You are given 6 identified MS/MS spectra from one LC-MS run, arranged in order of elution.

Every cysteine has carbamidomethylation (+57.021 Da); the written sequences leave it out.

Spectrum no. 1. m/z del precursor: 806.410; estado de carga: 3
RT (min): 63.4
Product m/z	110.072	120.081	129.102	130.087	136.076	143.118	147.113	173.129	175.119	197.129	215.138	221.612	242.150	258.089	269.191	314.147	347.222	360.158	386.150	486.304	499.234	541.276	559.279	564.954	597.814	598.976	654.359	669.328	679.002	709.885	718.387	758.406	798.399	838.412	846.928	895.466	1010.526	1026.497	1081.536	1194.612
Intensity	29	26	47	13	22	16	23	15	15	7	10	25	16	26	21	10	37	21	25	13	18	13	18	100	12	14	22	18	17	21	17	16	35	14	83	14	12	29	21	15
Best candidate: YGKQFTPCQLLADHANSPNKK
Certainty: almost certain, 99%
Modified residues: only the fixed ones
Backbone bonds with an ion: 10 of 20
Species: Homo sapiens
Observed mass: 2416.208 Da
Ion assignments:
- imm H, 110.072
- imm F, 120.081
- y1-H2O, 129.102
- y1-NH3, 130.087
- imm Y, 136.076
- y1, 147.113
- int(QL), 242.150
- int(PC), 258.089
- int(PCQ), 386.150
- y4, 486.304
- int(PCQL), 499.234
- y10²⁺, 541.276
- y11²⁺, 597.814
- y12²⁺, 654.359
- y13²⁺, 718.387
- y7, 758.406
- y14²⁺, 798.399
- y15-NH3²⁺, 838.412
- y15²⁺, 846.928
- y8, 895.466
- y18-NH3²⁺, 1026.497
- y10, 1081.536
- y11, 1194.612

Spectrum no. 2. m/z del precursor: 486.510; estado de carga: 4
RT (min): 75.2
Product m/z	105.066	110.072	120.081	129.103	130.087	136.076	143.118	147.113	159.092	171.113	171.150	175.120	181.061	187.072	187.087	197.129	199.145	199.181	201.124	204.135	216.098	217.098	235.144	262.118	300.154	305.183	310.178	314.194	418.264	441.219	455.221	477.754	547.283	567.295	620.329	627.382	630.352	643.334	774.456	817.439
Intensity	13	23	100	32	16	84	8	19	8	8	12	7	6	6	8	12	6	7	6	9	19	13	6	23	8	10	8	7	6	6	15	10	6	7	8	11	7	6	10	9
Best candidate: SQIGELYVVHHLWAYK
Certainty: highly likely, 90%
Modified residues: none
Backbone bonds with an ion: 6 of 15
Species: Homo sapiens
Observed mass: 1942.011 Da
Ion assignments:
- imm H, 110.072
- y1-H2O, 129.103
- y1-NH3, 130.087
- imm Y, 136.076
- y1, 147.113
- imm W, 159.092
- b2, 216.098
- int(IGE), 300.154
- y2, 310.178
- y7²⁺, 477.754
- y4, 567.295
- y6, 817.439

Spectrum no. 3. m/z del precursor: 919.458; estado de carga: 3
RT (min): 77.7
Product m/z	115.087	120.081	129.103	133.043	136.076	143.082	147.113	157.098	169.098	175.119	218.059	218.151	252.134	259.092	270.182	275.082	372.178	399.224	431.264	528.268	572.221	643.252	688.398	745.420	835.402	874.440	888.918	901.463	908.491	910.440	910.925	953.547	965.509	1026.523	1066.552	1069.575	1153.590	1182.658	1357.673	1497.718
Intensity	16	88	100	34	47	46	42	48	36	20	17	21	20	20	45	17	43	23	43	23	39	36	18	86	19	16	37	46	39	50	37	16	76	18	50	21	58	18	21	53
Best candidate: AASPLEKVCLIGCGFSTGYGSAVNVAK
Certainty: highly likely, 90%
Modified residues: only the fixed ones
Backbone bonds with an ion: 13 of 26
Observed mass: 2755.352 Da
Ion assignments:
- a2, 115.087
- imm F, 120.081
- y1-H2O, 129.103
- imm C(cam), 133.043
- imm Y, 136.076
- b2, 143.082
- y1, 147.113
- int(GC), 218.059
- y2, 218.151
- int(GCG), 275.082
- y4, 431.264
- y7, 688.398
- y8, 745.420
- y17-H2O²⁺, 835.402
- y9, 908.491
- y10, 965.509
- y11, 1066.552
- b10, 1069.575
- y12, 1153.590
- b11, 1182.658
- y14, 1357.673

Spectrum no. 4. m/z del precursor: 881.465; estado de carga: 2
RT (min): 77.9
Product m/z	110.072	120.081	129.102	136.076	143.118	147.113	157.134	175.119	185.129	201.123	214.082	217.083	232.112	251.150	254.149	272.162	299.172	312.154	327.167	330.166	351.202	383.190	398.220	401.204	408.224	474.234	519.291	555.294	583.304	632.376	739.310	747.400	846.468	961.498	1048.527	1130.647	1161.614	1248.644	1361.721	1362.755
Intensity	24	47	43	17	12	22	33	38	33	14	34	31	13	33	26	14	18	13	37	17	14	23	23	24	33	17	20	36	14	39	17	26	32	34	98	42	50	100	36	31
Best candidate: ALSELSLSDVDLASSVR
Certainty: almost certain, 99%
Modified residues: none
Backbone bonds with an ion: 12 of 16
Species: Homo sapiens
Observed mass: 1760.915 Da
Ion assignments:
- a2, 157.134
- y1, 175.119
- b2, 185.129
- int(LS), 201.123
- int(SE), 217.083
- b3-H2O, 254.149
- b3, 272.162
- int(LSE-H2O), 312.154
- int(LSE), 330.166
- b4-H2O, 383.190
- b4, 401.204
- y5, 519.291
- b6-H2O, 583.304
- y6, 632.376
- y7, 747.400
- y8, 846.468
- y9, 961.498
- y10, 1048.527
- y11, 1161.614
- y12, 1248.644
- y13, 1361.721

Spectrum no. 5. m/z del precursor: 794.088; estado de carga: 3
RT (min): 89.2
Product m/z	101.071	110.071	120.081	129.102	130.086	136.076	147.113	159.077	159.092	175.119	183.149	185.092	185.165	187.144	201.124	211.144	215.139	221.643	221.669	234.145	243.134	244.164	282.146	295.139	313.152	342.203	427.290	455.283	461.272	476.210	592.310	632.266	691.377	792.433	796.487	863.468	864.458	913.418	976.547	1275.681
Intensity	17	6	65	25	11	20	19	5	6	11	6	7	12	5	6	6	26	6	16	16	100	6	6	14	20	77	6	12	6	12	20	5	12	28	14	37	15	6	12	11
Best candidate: LEVIPSQYSSPTTIATVMNLSK at M+1
Certainty: highly likely, 90%
Modified residues: none
Backbone bonds with an ion: 12 of 21
Species: Homo sapiens
Observed mass: 2379.242 Da (M+1 peak)
Ion assignments:
- imm Q, 101.071
- y1-H2O, 129.102
- y1-NH3, 130.086
- imm Y, 136.076
- y1, 147.113
- int(IP-CO), 183.149
- int(PS), 185.092
- int(TV), 201.124
- int(IP), 211.144
- a2, 215.139
- y2, 234.145
- b2, 243.134
- int(PSQ-H2O), 295.139
- int(PSQ), 313.152
- b3, 342.203
- a4, 427.290
- b4, 455.283
- y4, 461.272
- int(PSQY), 476.210
- y5, 592.310
- y6, 691.377
- y7, 792.433
- y8, 863.468
- y9, 976.547
- y12, 1275.681

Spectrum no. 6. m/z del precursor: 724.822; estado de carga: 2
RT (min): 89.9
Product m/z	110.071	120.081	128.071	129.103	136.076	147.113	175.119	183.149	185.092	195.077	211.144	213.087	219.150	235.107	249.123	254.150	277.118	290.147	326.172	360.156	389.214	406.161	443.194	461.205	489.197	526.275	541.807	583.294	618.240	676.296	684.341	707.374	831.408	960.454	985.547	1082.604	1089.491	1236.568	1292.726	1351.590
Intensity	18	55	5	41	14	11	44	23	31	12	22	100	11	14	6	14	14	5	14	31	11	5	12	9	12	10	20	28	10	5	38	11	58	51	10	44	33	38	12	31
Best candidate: PDFEEFTGHVDR
Certainty: highly likely, 90%
Modified residues: none
Backbone bonds with an ion: 11 of 11
Species: Homo sapiens
Observed mass: 1447.629 Da
Ion assignments:
- imm H, 110.071
- imm F, 120.081
- y1, 175.119
- a2, 185.092
- b2-H2O, 195.077
- b2, 213.087
- int(FT), 249.123
- int(FE), 277.118
- y2, 290.147
- b3, 360.156
- y3, 389.214
- int(FEE), 406.161
- a4, 461.205
- b4, 489.197
- y4, 526.275
- y5, 583.294
- b5, 618.240
- y11²⁺, 676.296
- y6, 684.341
- y7, 831.408
- y8, 960.454
- y9, 1089.491
- y10, 1236.568
- y11, 1351.590

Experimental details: The biological material was derived from Homo sapiens. The sample: material: liver tissue; method: LC-MS/MS, Q Exactive HF. Fragmented by HCD.